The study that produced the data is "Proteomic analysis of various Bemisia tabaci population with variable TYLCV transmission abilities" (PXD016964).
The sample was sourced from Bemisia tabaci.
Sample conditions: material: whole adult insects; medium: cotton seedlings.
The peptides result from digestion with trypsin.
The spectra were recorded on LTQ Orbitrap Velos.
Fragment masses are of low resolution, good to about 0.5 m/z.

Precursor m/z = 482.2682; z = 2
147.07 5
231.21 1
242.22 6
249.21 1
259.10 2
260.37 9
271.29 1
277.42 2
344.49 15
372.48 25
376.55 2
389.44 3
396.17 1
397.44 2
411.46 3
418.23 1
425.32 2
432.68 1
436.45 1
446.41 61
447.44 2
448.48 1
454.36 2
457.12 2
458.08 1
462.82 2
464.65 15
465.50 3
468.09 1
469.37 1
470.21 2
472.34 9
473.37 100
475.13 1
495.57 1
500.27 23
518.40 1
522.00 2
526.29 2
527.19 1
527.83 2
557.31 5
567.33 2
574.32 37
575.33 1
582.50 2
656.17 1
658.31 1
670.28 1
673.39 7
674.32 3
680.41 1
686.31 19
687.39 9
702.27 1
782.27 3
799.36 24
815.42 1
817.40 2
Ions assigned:
| m/z | ion |
|---|---|
| 147.07 | y1 |
| 260.37 | y2 |
| 446.41 | y3 |
| 574.32 | y4 |
| 687.39 | y5 |
| 344.49 | y5++ |
| 242.22 | y2-H2O |
| 557.31 | y4-NH3 |
| 500.27 | b4-H2O |
| 686.31 | b5-H2O |
| 799.36 | b6-H2O |
| 473.37 | prec-H2O++ |
| 447.44 | y3 M+1 |
| 575.33 | y4 M+1 |
Suggested sequence: EFLQWLK
Confidence in the match: confident, 99%
Other contenders: n/a
Modifications: none; Formula: C48H70N10O11; Theoretical neutral mass: 962.5226 Da; Bond coverage: 5 of 6; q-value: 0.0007; Protein's organism: Bemisia tabaci; Precursor neutral mass: 962.522 Da; Residues whose order the peaks leave open: E1-F2